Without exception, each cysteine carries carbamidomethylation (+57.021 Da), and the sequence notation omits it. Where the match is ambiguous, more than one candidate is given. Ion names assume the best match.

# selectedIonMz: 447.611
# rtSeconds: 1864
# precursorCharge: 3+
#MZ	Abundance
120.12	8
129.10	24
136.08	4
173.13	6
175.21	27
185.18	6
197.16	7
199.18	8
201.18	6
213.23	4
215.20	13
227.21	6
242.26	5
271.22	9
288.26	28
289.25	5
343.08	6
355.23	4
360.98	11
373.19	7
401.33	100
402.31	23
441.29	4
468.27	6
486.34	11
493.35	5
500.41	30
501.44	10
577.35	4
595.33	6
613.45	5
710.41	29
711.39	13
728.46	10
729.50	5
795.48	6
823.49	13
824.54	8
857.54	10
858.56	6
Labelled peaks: 175.21 = y1; 201.18 = y3^2; 215.20 = a2; 271.22 = y2-17; 288.26 = y2; 401.33 = y3; 402.31 = y3 13C; 493.35 = y8^2; 500.41 = y4; 501.44 = y4 13C; 710.41 = b6-18; 711.39 = b6-18 13C; 728.46 = b6 or y6; 823.49 = b7-18; 824.54 = b7-18 13C; 857.54 = y7; 858.56 = y7 13C
Suggested sequence: ELLKEDLVIIR
Match probability: 99%
Formula: C61H109N15O18; Calculated monoisotopic mass: 1339.8075 Da; Intensity explained: 68%; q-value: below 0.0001; From protein: Oxidoreductase FAD/NAD(P)-binding domain protein (Nmar_0267, A9A335); Protein positions: 13-23; Organism: Nitrosopumilus maritimus; Precursor neutral mass: 1339.811 Da

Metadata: Origin (species): Nitrosopumilus maritimus SCM1. Sample conditions: strain: SCM1; material: whole cells; medium: trace metal clean medium with 1 mM ammonia. Cleaved with trypsin. Recorded on Orbitrap Fusion. The fragment scans are low resolution (about ±0.5 m/z).